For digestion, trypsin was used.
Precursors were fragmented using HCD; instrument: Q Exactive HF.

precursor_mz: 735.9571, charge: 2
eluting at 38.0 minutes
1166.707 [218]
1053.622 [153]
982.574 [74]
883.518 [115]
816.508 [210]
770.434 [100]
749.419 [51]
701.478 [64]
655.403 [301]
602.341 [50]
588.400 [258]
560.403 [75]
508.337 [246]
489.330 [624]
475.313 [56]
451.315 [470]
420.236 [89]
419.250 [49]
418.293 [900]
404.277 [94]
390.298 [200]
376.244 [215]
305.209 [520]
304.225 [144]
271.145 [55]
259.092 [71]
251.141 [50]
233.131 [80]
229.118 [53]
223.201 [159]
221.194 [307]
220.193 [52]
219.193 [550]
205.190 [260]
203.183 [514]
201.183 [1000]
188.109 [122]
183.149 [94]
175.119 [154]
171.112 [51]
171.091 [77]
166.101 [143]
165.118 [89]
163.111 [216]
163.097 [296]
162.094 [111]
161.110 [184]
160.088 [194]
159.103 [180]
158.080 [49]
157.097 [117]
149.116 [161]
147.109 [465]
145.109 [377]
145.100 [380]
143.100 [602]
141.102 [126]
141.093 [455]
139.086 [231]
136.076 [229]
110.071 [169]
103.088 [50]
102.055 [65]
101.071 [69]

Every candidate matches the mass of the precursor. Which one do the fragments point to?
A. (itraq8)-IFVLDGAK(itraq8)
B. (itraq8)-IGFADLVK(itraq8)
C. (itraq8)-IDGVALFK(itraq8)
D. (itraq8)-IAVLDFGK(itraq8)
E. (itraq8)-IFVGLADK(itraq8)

D fits best. For the b and y ions, the match counts are 3 for A, 4 for B, 3 for C, 12 for D and 3 for E.

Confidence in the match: 99%
Peak labels: tag ion at 305.21; a1+ at 390.30; b1+ at 418.29; y1+ at 451.32; b2+ at 489.33; y2+ at 508.34; a3+ at 560.40; b3+ at 588.40; y3+ at 655.40; b4+ at 701.48; y4+ at 770.43; b5+ at 816.51; y5+ at 883.52; y6+ at 982.57; y7+ at 1053.62